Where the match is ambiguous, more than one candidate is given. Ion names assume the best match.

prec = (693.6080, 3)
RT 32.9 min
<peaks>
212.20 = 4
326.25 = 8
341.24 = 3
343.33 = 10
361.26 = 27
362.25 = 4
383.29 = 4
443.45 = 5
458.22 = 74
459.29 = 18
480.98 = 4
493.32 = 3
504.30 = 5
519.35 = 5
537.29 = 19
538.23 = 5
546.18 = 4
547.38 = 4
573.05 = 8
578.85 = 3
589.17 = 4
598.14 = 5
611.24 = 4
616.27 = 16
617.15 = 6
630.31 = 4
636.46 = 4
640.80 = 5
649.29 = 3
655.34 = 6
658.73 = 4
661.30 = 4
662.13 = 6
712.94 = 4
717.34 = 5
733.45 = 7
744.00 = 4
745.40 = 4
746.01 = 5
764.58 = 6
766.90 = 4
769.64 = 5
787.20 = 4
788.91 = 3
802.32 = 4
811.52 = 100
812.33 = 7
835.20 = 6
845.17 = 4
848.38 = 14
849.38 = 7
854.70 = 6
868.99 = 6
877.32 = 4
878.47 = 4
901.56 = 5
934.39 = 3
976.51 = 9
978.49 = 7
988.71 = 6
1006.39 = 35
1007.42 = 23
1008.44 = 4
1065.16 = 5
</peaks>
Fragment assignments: b(3) at 383.29, y(3) at 458.22, y(3) isotope at 459.29, y(8)++ at 537.29, y(4) at 573.05, b(10)++ at 616.27, b(5) at 630.31, b(6) at 717.34, y(5) at 733.45, b(13)++ at 811.52, y(6) at 848.38, y(6) isotope at 849.38, b(7) at 877.32, y(7) at 976.51, b(8) at 1006.39, b(8) isotope at 1007.42
Best candidate: [-17.0265]-QRDC[+57.0215]SSC[+57.0215]EPKDC[+57.0215]DWRP
Match confidence: 0.99
Other contenders: none close
Elemental formula: C82H123N27O31S3
Mass error: -0.9 ppm
Intensity explained: 58%
Backbone bonds with an ion: 10 of 15
Measured neutral mass: 2077.802 Da

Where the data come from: The sample material stems from Sus scrofa domesticus. The sample: strain: Pietrain; material: epididymal spermatozoa; health: mature fertile; fraction: gel band 17; extract: SDS extraction, SDS-PAGE in-gel tryptic digest. The protease used was trypsin. MS instrument: LTQ Orbitrap Velos | fragmentation: CID. Expect fragment mass errors of up to 0.5 m/z.